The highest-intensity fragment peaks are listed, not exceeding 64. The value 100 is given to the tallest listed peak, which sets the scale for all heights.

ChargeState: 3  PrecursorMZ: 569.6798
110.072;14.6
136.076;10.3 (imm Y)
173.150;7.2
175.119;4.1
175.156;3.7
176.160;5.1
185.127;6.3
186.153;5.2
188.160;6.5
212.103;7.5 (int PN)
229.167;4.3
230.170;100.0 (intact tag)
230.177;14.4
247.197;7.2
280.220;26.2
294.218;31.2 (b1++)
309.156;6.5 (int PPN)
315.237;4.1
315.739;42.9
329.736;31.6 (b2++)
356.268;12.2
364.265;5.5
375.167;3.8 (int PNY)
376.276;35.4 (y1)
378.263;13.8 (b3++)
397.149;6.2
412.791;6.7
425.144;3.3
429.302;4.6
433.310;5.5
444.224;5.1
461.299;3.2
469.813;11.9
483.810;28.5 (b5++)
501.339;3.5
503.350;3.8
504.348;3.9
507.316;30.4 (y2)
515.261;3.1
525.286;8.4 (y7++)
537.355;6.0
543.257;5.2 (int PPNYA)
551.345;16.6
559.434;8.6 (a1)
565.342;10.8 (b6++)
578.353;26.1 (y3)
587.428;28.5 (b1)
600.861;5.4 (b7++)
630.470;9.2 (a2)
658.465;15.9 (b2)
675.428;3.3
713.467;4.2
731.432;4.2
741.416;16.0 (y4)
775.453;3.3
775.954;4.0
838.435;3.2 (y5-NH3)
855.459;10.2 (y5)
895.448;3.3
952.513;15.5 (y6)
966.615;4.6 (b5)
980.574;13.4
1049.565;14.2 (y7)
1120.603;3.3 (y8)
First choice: [TMT6plex]-K[TMT6plex]APPNYAMK[TMT6plex] (very high)
Modified residues: a TMT 6/10/11-plex tag on the N-terminus, a TMT 6/10/11-plex tag on K1 and a TMT 6/10/11-plex tag on K9
Formula: C70[13C]12H134N15[15N]3O18S
Calculated monoisotopic mass: 1706.0158 Da
Mass error: +1.0 ppm
Matched intensity: 63%
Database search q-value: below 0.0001
Species: Homo sapiens
Observed mass: 1706.018 Da

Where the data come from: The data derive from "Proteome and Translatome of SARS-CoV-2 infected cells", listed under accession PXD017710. Sample source (organism): Homo sapiens. Sample details: run type: fraction series; material: cells; fraction: 7. The sample was digested using trypsin. For these measurements the instrument was Q Exactive HF and fragmentation was done by HCD.